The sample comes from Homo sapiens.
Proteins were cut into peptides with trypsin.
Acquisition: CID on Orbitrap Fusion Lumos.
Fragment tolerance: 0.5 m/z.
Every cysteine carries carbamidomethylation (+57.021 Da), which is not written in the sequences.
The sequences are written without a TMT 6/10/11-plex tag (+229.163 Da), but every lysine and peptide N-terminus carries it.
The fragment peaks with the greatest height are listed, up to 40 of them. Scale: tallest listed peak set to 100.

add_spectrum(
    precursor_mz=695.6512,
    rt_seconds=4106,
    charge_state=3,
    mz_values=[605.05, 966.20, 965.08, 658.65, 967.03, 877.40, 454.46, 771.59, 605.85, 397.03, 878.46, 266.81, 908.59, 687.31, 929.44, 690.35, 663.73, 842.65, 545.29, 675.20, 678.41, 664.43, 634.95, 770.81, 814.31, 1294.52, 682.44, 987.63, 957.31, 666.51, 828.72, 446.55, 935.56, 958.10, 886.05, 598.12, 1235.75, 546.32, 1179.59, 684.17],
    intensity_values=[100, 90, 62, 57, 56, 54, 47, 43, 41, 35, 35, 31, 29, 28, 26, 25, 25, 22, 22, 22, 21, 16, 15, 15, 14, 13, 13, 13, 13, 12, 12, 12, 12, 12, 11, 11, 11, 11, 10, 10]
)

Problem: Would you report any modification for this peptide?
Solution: No, nothing to report.

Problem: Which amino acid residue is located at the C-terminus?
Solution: R = arginine.

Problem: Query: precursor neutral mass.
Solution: Take the m/z, subtract 1.00728, multiply what remains by 3, and you get 2083.932 Da.

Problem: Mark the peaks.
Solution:
mz,ion
266.81,y2++ +KR
397.03,y4++ +ME
454.46,y5++ +D
605.05,y7++ +WD
770.81,y10++ +CGD
828.72,y11++ +D
545.29,b3 +AED
877.40,b6 +CGD
687.31,b4-H2O
878.46,b6 13C

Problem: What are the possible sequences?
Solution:
- AEDCGDWDDMEKR (95%)

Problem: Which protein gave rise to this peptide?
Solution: Beta/gamma crystallin domain-containing protein 1 (CRYBG1, Q9Y4K1), residues 400 to 412.

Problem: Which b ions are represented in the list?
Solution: b3 and b6.